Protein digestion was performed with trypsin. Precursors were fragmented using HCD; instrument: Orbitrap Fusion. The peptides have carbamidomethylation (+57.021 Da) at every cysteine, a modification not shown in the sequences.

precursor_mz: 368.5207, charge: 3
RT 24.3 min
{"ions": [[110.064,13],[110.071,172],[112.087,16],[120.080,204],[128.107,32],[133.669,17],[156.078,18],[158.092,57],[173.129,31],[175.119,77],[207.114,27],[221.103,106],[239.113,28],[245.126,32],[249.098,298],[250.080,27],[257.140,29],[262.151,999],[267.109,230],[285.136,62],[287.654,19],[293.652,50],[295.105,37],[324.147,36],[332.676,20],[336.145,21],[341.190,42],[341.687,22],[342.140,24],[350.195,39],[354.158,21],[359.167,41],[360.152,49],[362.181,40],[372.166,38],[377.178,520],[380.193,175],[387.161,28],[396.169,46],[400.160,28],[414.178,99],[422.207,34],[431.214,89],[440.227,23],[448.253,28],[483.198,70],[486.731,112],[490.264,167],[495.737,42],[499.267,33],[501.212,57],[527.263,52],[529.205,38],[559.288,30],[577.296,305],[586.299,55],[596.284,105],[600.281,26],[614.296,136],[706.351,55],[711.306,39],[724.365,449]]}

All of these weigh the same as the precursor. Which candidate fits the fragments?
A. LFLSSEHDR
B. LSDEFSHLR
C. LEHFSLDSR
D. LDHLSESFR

C, that is, LEHFSLDSR.

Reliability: 0.99
Ions assigned: 110.071 -> H immonium, 112.087 -> R-17 immonium, 120.080 -> F immonium, 158.092 -> y1-17, 175.119 -> y1, 239.113 -> internal EH-28, 245.126 -> y2-17, 249.098 -> internal EH-18, 257.140 -> internal HF-28, 262.151 -> y2, 267.109 -> internal EH, 285.136 -> internal HF, 354.158 -> internal HFS-18, 359.167 -> y3-18, 360.152 -> y3-17, 362.181 -> b3-18, 372.166 -> internal HFS, 377.178 -> y3, 380.193 -> b3, 396.169 -> internal EHF-18, 414.178 -> internal EHF, 422.207 -> y7-18^2, 431.214 -> y7^2, 486.731 -> y8-18^2, 490.264 -> y4, 495.737 -> y8^2, 499.267 -> a4, 501.212 -> internal EHFS, 527.263 -> b4, 559.288 -> y5-18, 577.296 -> y5, 586.299 -> a5, 596.284 -> b5-18, 614.296 -> b5, 706.351 -> y6-18, 724.365 -> y6